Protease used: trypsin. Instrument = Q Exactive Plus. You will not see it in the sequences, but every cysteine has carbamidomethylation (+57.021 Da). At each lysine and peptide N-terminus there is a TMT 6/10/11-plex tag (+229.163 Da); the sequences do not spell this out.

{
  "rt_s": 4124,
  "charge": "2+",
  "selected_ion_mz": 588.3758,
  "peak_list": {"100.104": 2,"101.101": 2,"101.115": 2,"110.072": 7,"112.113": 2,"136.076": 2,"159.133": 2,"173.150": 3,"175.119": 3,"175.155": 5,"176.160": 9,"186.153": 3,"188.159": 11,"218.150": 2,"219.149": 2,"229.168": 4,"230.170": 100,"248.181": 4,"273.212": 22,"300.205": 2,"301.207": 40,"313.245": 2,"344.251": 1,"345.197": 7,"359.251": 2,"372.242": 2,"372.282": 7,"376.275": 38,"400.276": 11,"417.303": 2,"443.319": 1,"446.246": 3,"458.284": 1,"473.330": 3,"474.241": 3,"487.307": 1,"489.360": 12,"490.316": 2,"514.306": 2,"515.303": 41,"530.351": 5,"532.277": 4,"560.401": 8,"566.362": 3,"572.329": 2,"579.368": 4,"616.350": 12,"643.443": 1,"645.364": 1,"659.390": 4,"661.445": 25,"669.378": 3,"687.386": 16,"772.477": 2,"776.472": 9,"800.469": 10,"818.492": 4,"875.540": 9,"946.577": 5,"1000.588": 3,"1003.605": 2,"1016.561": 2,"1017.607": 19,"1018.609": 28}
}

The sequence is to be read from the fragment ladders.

At charge 2+, a precursor m/z of 588.3758 gives a neutral mass of 1174.737 Da.

y series read C-terminus first; origin at water plus a proton (19.018):
y1 376.275: +357.257 = K(+229.16)
y2 489.360: +113.085 = L/I
y3 560.401: +71.041 = A
y4 661.445: +101.044 = T
y5 776.472: +115.027 = D
y6 875.540: +99.068 = V
Gap from the last y ion to MH+: 300.20 = A with the terminal +229.16

Here is the b series, read from the N-terminus and starting from a proton (1.007):
b1 301.207: +300.200 = A with the terminal +229.16
b2 400.276: +99.069 = V
b3 515.303: +115.027 = D
b4 616.350: +101.047 = T
b5 687.386: +71.036 = A
b6 800.469: +113.083 = L/I
Spacing between the final b ion and MH+ minus water: 357.26 = K(+229.16)

We match the spectrum to AVDTALK, calculated mass 1174.733 Da. The ladders do not distinguish L from I.

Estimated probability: 0.99
Matched peaks:
230.170,intact tag
273.212,a1
301.207,b1
359.251,y1-NH3
372.282,a2
376.275,y1
400.276,b2
487.307,a3
489.360,y2
515.303,b3
560.401,y3
579.368,precursor-H2O++
616.350,b4
659.390,a5
661.445,y4
669.378,b5-H2O
687.386,b5
772.477,a6
776.472,y5
800.469,b6
875.540,y6